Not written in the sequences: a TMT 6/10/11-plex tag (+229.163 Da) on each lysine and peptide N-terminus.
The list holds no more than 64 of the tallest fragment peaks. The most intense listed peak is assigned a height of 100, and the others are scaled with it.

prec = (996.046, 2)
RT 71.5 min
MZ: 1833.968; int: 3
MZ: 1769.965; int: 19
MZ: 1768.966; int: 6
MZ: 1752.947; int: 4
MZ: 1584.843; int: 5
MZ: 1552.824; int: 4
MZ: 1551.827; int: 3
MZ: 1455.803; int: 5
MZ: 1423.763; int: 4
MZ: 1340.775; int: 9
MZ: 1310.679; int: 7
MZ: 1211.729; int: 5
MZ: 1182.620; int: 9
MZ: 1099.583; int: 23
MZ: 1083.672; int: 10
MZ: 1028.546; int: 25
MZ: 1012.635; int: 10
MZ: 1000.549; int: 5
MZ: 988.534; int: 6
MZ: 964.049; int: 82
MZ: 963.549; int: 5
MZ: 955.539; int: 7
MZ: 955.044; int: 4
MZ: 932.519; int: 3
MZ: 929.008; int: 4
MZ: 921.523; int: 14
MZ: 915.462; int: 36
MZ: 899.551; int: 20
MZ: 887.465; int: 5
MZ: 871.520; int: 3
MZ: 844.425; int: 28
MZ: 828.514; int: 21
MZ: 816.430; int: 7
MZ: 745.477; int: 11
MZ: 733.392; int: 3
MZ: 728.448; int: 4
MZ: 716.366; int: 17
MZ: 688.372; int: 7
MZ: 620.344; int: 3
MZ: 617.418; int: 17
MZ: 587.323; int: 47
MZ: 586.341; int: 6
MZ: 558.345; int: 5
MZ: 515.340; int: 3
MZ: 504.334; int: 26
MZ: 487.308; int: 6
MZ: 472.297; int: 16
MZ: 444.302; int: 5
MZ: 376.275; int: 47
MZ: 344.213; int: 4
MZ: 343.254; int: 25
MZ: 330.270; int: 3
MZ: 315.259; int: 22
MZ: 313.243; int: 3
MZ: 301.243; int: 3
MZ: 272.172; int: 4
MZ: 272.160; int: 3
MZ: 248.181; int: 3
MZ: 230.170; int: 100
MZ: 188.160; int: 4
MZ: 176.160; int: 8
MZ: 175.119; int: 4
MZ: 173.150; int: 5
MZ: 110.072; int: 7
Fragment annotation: 376.275 y1, 504.334 y2, 617.418 y3, 745.477 y4, 963.549 y6, 343.254 b1, 472.297 b2, 587.323 b3, 716.366 b4, 844.425 b5, 915.462 b6, 1028.546 b7, 1099.583 b8, 487.308 y2-NH3, 728.448 y4-NH3, 828.514 y5-CH4SO, 899.551 y6-CH4SO, 1012.635 y7-CH4SO, 1083.672 y8-CH4SO, 1211.729 y9-CH4SO, 1340.775 y10-CH4SO, 1455.803 y11-CH4SO, 1584.843 y12-CH4SO, 1182.620 b9-CH4SO, 1310.679 b10-CH4SO, 1423.763 b11-CH4SO, 1551.827 b12-CH4SO, 315.259 a1, 444.302 a2, 688.372 a4, 816.430 a5, 887.465 a6, 1000.549 a7, 964.049 p-CH4SO^2+, 230.170 tag ion, 1552.824 b12-CH4SO isotope
Matches: {"IEDEQALAM[Oxidation]QLQK": 0.99}
Modified residues: oxidation on M9
Calculated monoisotopic mass: 1990.0811 Da
Protein's organism: Equus caballus
Residues whose order the peaks leave open: none

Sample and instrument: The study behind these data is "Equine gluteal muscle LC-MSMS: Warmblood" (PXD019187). Species sampled: Equus caballus. The study asks which molecular changes drive myofibrillar myopathy (MFM) in Warmblood horses. Gluteus medius biopsies from 5 MFM and 4 control Warmblood horses were profiled by TMT10 quantitative proteomics alongside a separate mRNA-seq dataset. Snap-frozen gluteal muscle in RIPA buffer; FASP trypsin digest; C18 desalting; TMT10 labelling, pooled; OFFGEL fractionation into 12 fractions; EASY-nLC 1200 C18 nano-LC; Q Exactive HF-X, top 20 HCD. The sample: strain: Warmblood; material: gluteus medius muscle; mixed groups: myofibrillar myopathy and control horses in one TMT10 set; extract: RIPA buffer protein extract, tryptic peptides. The peptides come from proteins digested with trypsin.